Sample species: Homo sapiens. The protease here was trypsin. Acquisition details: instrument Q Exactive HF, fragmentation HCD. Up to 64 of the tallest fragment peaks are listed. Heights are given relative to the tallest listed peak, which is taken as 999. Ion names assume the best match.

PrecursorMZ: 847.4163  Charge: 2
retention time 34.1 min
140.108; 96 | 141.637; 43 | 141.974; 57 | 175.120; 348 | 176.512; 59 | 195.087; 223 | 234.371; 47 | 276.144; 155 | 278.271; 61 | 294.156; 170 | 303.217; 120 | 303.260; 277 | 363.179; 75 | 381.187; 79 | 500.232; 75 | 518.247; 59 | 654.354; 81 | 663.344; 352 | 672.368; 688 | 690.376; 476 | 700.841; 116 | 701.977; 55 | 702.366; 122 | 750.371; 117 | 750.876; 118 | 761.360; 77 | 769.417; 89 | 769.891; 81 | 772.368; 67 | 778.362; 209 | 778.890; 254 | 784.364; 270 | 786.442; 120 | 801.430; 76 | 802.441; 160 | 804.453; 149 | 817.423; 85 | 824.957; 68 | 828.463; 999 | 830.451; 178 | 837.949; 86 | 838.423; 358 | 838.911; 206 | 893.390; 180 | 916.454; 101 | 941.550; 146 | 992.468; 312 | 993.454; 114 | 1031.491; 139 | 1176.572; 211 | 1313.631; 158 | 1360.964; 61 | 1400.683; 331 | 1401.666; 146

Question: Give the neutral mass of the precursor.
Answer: 1692.818 Da = 2 × (m/z − 1.00728).

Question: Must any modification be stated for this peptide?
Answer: Yes. Mods: propionylation on K6.

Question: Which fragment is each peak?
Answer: 175.120 (y1 +R) | 663.344 (y7) | 778.362 (y8 +D) | 893.390 (y9 +D) | 992.468 (y10 +V) | 1176.572 (y11 +K(prop)) | 1313.631 (y12 +H) | 1400.683 (y13 +S) | 700.841 (y13++) | 750.371 (y14++ +V) | 778.890 (y15++ +G) | 195.087 (b2 +HG) | 294.156 (b3 +V) | 381.187 (b4 +S) | 518.247 (b5 +H) | 702.366 (b6 +K(prop)) | 801.430 (b7 +V) | 916.454 (b8 +D) | 1031.491 (b9 +D) | 769.891 (y15-H2O++) | 276.144 (b3-H2O) | 363.179 (b4-H2O) | 500.232 (b5-H2O) | 838.423 (p-H2O++) | 838.911 (p-NH3++) | 750.876 (y14++ iso1)

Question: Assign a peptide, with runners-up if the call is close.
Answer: HGVSHK(prop)VDDSSGSIGR (0.90)